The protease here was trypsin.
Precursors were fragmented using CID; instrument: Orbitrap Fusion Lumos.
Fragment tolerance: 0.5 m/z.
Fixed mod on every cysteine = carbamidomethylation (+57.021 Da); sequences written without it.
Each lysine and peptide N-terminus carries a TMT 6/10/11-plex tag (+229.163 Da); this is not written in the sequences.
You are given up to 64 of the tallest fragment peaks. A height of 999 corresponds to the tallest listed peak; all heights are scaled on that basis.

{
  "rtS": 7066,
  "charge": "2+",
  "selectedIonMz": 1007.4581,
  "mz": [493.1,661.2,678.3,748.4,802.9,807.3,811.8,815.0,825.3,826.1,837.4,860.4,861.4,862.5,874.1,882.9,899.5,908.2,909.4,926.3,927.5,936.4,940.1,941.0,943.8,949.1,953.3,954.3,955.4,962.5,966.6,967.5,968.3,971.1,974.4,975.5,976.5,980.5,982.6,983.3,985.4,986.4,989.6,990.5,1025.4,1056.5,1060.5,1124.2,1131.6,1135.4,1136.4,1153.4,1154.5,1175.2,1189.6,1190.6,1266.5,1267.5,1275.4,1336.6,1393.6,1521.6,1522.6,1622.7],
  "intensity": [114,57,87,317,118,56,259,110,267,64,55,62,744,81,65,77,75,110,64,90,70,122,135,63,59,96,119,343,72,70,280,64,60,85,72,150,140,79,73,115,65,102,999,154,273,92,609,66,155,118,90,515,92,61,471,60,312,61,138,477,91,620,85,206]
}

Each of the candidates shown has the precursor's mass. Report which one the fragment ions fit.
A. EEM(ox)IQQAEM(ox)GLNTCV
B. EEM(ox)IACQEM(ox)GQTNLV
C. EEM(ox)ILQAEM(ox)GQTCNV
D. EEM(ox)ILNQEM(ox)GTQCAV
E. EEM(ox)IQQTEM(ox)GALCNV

C.

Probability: 99%
Fragment annotation:
  493.1 y4
  661.2 y6-NH3
  678.3 y6
  748.4 b4
  807.3 y7-H2O
  825.3 y7
  826.1 y7+i
  861.4 b5
  862.5 b5+i
  936.4 y8-H2O
  954.3 y8
  955.4 y8+i
  989.6 b6
  990.5 b6+i
  1025.4 y9
  1060.5 b7
  1135.4 y10-H2O
  1153.4 y10
  1154.5 y10+i
  1189.6 b8
  1190.6 b8+i
  1266.5 y11
  1267.5 y11+i
  1336.6 b9
  1393.6 b10
  1521.6 b11
  1522.6 b11+i
  1622.7 b12